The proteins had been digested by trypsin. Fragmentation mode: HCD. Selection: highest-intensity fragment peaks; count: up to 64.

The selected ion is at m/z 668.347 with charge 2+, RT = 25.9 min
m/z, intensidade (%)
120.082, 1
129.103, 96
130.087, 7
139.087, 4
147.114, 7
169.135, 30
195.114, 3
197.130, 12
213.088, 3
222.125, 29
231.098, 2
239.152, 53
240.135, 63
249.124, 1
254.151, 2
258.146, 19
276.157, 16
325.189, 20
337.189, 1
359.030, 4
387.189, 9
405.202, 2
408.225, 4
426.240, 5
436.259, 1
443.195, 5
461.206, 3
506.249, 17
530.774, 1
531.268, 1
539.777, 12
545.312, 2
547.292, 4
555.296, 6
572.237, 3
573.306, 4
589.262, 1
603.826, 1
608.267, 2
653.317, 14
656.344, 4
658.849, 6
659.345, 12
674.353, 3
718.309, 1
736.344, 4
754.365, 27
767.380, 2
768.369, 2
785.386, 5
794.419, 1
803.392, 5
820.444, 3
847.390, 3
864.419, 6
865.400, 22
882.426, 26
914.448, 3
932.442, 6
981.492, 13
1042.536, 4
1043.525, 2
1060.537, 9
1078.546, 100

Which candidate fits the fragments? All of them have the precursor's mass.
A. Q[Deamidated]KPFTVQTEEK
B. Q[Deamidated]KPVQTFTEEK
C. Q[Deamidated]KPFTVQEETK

B.

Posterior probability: 0.99
Explained peaks: 120.082 is imm F, 129.103 is y1-H2O, 130.087 is y1-NH3, 147.114 is y1, 169.135 is int PV-CO, 197.130 is int PV, 213.088 is int TE-H2O, 231.098 is int TE, 240.135 is b2-H2O, 249.124 is int TF, 258.146 is b2, 276.157 is y2, 325.189 is int PVQ, 337.189 is b3-H2O, 387.189 is y3-H2O, 405.202 is y3, 426.240 is int PVQT, 436.259 is b4-H2O, 506.249 is y4, 530.774 is b9++, 531.268 is y9-NH3++, 539.777 is y9++, 573.306 is int PVQTF, 603.826 is y10++, 653.317 is y5, 659.345 is p-H2O++, 674.353 is int PVQTFT, 754.365 is y6, 864.419 is y7-H2O, 865.400 is y7-NH3, 882.426 is y7, 981.492 is y8, 1042.536 is b9-H2O, 1060.537 is b9, 1078.546 is y9